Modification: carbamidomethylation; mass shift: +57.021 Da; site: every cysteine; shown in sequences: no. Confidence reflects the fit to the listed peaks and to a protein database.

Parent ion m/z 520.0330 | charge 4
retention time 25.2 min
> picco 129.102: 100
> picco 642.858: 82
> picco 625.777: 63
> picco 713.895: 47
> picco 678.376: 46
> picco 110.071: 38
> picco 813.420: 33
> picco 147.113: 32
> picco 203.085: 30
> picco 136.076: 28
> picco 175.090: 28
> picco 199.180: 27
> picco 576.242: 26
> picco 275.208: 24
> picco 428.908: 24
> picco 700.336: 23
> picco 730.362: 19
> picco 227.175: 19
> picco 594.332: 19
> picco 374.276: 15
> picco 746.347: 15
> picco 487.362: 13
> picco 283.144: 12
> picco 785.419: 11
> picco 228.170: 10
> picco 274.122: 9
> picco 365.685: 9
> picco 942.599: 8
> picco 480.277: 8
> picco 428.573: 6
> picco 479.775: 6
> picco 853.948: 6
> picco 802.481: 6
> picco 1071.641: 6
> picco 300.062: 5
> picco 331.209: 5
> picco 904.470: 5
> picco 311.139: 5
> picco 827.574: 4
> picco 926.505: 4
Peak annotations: 147.113 y1 +K | 275.208 y2 +K | 374.276 y3 +V | 487.362 y4 +I | 827.574 y7 +VIQ | 942.599 y8 +D | 1071.641 y9 +E | 785.419 y13^2 | 853.948 y14^2 +H | 904.470 y15^2 +T | 625.777 b11^2 | 129.102 a2 | 110.071 imm(H)
First choice: VGLTHTMEHEDVIQIVKK
ID confidence: secure, 99%
Competing matches: none
Formula: C91H153N25O28S; Intensity explained: 37%; Protein: Developmentally-regulated GTP-binding protein 2 (DRG2, P55039); Taxon: Homo sapiens; Neutral mass: 2076.103 Da; Order not fixed by the main ion series: V1-L3, T6-H9, V12-Q14

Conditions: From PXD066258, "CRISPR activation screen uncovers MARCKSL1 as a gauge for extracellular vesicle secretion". The sample comes from Homo sapiens. The study asks how cells balance plasma membrane budding and late endosome fusion in extracellular vesicle release, following up a CRISPRa screen that identified MARCKSL1 as a regulator of CD63 surface display. These runs are gel bands from TurboID proximity biotinylation pull-downs used to find MARCKSL1 interaction partners in human cells. Proteins were digested with trypsin. Fragmented by HCD.